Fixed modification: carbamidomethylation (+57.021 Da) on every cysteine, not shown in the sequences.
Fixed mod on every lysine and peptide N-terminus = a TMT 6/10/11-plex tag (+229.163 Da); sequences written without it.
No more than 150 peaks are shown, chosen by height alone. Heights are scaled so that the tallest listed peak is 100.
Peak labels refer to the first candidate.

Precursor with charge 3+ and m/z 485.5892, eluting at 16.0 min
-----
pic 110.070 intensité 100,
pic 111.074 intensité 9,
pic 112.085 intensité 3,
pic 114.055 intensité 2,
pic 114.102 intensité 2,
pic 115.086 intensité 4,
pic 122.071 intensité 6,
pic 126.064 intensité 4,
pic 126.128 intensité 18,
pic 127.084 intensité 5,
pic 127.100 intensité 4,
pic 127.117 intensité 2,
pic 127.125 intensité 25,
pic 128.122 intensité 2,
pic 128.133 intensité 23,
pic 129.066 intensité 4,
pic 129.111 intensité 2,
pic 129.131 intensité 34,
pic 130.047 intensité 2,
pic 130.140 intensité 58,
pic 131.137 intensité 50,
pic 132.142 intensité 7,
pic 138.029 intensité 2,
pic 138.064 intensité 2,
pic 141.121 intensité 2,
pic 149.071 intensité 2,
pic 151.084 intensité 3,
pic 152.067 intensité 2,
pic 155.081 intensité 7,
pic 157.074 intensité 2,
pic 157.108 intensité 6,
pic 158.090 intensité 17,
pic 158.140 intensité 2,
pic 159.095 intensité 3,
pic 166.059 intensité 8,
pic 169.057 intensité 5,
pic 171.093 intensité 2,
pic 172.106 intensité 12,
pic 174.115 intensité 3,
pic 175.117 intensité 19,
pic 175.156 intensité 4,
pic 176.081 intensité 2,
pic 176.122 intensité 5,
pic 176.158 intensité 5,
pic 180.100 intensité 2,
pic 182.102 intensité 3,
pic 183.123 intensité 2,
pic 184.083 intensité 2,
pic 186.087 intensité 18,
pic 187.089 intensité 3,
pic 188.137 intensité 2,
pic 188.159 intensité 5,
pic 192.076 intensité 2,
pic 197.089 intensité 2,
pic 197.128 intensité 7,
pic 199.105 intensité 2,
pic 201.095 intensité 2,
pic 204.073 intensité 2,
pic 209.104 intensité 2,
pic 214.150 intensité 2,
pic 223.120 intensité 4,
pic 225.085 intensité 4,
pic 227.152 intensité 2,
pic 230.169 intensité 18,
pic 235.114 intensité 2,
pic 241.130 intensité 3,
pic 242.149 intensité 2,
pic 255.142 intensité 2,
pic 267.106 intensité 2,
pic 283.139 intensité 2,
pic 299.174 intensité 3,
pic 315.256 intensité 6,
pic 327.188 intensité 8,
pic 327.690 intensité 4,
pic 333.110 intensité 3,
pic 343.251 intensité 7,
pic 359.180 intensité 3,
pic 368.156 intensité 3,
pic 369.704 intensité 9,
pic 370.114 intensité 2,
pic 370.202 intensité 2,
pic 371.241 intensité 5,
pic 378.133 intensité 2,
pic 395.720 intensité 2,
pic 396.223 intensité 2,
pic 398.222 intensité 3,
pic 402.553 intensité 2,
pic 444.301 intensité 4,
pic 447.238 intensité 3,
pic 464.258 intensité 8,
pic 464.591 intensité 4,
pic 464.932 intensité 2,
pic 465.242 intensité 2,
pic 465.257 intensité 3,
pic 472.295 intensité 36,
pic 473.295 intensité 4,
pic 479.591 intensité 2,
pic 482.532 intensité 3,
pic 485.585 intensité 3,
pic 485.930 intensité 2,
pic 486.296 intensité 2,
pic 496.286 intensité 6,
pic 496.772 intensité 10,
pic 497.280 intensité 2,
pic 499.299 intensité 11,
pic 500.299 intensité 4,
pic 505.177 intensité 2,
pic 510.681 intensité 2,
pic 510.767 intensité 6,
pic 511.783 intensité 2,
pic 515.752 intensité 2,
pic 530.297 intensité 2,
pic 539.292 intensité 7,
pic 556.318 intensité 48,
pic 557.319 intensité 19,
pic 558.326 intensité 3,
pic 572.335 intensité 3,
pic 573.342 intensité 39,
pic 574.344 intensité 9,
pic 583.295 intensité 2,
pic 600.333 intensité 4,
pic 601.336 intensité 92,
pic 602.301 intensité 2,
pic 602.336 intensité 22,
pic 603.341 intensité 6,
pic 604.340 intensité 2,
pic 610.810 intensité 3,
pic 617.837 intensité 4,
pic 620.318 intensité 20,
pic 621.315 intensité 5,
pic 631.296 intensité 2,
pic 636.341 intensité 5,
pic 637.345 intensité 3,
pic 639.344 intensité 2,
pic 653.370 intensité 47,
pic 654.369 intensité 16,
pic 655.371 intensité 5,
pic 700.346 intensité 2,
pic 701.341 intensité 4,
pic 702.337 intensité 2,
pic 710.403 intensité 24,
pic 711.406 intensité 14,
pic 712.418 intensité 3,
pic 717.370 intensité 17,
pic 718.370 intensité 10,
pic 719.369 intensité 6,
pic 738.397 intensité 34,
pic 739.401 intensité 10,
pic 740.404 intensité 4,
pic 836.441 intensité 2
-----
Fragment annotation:
110.07  Imm-H
111.07  Imm-H iso1
112.09  Imm-R-NH3
126.13  reporter ion
127.13  reporter ion
128.12  reporter ion
128.13  reporter ion
129.11  Imm-R
129.13  reporter ion
130.14  reporter ion
131.14  reporter ion
132.14  reporter ion iso1
155.08  internal PG
157.11  y1-H2O
158.09  y1-NH3
159.10  y1-NH3 iso1
175.12  y1
176.12  y1 iso1
186.09  internal GQ
187.09  internal GQ iso1
230.17  intact tag
242.15  internal QL
267.11  internal EH
283.14  internal PGQ
315.26  a1
343.25  b1
369.70  b4++
370.20  b4++ iso1
371.24  y3-CH4SO
396.22  internal PGQL
444.30  a2
464.26  precursor-CH4SO+++
464.59  precursor-CH4SO+++ iso1
472.30  b2
473.30  b2 iso1
479.59  precursor-H2O+++
499.30  y4-CH4SO
500.30  y4-CH4SO iso1
510.77  b7++
556.32  y5-CH4SO
557.32  y5-CH4SO iso1
558.33  y5-CH4SO iso2
573.34  a3
574.34  a3 iso1
601.34  b3
602.34  b3 iso1
603.34  b3 iso2
604.34  b3 iso3
620.32  y5
653.37  y6-CH4SO
654.37  y6-CH4SO iso1
655.37  y6-CH4SO iso2
700.35  y6-NH3
710.40  a4
711.41  a4 iso1
717.37  y6
718.37  y6 iso1
719.37  y6 iso2
738.40  b4
739.40  b4 iso1
740.40  b4 iso2
Candidate: LEEHPGQLM[Oxidation]R, probability 98%
Modifications: oxidation on M9 | Formula: C59[13C]4H104N17[15N]O19S | Calculated mass: 1453.7550 Da | Precursor mass error: -6.4 ppm | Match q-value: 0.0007

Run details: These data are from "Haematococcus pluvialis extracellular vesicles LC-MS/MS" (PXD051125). EVs isolated from culture medium; proteins extracted with an exosome protein kit, reduced with DTT, alkylated with iodoacetamide, trypsin digested, C18 desalted, TMT labelled, HPLC fractionated, LC-MS/MS, MaxQuant. The sample: organism: Haematococcus pluvialis; material: extracellular vesicles from culture medium; treatment: high light (350 µmol/m2/s) and sodium acetate (45 mM) stress; extract: exosome protein extraction kit, tryptic peptides; method: TMT labelling, HPLC fractionation, LC-MS/MS. Protein digestion was performed with trypsin.